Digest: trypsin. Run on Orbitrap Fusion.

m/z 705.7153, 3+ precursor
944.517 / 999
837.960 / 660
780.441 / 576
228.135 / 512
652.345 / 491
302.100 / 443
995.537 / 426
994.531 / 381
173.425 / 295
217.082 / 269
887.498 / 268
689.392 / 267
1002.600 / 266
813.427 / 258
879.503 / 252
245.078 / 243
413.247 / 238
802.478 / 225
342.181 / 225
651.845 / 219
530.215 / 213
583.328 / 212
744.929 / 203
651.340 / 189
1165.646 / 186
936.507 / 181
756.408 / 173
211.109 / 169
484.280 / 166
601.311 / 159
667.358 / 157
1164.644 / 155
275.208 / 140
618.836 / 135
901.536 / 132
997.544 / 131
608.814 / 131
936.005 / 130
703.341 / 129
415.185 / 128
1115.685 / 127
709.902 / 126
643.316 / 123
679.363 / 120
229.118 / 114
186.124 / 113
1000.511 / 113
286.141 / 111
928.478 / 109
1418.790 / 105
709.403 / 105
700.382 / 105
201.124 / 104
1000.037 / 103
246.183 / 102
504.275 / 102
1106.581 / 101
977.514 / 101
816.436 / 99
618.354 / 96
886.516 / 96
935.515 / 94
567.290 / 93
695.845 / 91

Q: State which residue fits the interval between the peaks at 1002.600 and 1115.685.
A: The difference is 113.085, which corresponds to leucine or isoleucine (L/I), residue mass 113.084.

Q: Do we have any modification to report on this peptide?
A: No modification to report.

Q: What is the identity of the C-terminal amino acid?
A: Lysine (K).

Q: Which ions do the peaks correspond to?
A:
y2 +VK 246.18
y4 +EE 504.28
y6 +GK 689.39
y7 +I 802.48
y8 +V 901.54
y9 +T 1002.60
y10 +I 1115.69
y13++ +SNT 709.40
y14++ +A 744.93
y15++ +A 780.44
y16++ +D 837.96
y17++ +V 887.50
y18++ +N 944.52
b2 +VQ 228.14
b3 +N 342.18
y18-H2O++ 935.52
y18-NH3++ 936.01
y19-NH3++ 1000.04
b2-NH3 211.11
TV internal 201.12
VDA internal 286.14
y13++ isotope 709.90
y18-NH3++ isotope 936.51

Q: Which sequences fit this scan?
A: VQNVDAASNTITVIGKEEVK
How sure: very strong, 99%

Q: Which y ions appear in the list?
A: y2, y4, y6, y7, y8, y9, y10, y13, y14, y15, y16, y17 and y18.

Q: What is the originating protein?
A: SIMPL domain-containing protein (WMQ36_14075, A0ABV1D6S3, Enterocloster hominis), residues 40 to 59.

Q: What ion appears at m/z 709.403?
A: The signal at m/z 709.403 corresponds to y13++, namely the last 13 residues (SNTITVIGKEEVK), charge 2+.